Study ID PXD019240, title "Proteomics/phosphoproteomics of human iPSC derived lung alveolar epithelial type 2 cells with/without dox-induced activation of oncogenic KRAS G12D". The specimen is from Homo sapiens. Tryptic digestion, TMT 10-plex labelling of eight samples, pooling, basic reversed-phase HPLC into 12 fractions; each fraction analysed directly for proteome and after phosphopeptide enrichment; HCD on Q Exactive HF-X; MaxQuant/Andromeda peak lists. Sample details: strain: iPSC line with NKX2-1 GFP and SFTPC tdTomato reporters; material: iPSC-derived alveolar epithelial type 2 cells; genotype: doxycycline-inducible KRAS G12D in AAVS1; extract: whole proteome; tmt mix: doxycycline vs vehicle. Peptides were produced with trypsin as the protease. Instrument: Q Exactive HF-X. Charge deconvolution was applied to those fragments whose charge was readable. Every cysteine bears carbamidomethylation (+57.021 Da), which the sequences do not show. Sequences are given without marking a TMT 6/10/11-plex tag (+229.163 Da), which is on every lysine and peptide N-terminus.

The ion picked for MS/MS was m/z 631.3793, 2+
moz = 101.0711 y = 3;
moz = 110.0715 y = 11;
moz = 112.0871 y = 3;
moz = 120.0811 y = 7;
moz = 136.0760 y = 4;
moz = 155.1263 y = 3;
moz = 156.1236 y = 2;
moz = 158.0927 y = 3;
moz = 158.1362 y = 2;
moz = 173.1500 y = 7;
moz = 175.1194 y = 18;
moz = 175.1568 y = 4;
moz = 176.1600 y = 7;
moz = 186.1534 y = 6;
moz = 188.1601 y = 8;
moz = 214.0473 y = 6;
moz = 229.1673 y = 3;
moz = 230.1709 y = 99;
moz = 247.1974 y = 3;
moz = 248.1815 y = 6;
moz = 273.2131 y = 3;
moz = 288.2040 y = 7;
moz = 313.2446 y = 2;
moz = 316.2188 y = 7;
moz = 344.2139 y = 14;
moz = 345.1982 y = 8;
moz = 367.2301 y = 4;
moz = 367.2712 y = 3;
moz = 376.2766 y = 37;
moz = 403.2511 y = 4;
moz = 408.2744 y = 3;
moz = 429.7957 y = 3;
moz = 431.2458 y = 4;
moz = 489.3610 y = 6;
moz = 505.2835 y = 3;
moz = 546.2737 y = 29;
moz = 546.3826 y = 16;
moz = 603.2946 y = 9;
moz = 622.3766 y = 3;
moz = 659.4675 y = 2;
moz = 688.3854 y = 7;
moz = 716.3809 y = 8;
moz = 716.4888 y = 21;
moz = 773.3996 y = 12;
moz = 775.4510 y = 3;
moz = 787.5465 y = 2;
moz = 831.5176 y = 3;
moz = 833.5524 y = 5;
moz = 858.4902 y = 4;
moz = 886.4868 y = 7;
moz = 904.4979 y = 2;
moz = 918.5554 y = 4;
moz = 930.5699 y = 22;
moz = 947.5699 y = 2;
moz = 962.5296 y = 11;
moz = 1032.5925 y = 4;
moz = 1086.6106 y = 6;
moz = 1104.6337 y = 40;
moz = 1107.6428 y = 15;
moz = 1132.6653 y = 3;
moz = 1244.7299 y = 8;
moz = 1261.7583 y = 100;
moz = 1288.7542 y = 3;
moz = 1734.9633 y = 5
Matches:
#1 NSDGLGIK | almost certain, 99%
Modifications: only the fixed ones
Chemical formula: C49[13C]8H98N12[15N]2O17
Monoisotopic mass: 1260.7443 Da
Precursor mass error: -0.2 ppm
Backbone bonds with an ion: 7 of 7
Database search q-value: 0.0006
From protein: Lysine-specific demethylase 2A (KDM2A, Q9Y2K7)
Position in protein: 80-87
Taxon: Homo sapiens
Assignments: 230.1709 -> intact tag; 316.2188 -> a(1); 344.2139 -> b(1); 376.2766 -> y(1); 403.2511 -> a(2); 431.2458 -> b(2); 489.3610 -> y(2); 546.2737 -> b(3); 546.3826 -> y(3); 603.2946 -> b(4); 622.3766 -> precursor-H2O++; 659.4675 -> y(4); 688.3854 -> a(5); 716.3809 -> b(5); 716.4888 -> y(5); 773.3996 -> b(6); 831.5176 -> y(6); 858.4902 -> a(7); 886.4868 -> b(7); 918.5554 -> y(7); 1261.7583 -> precursor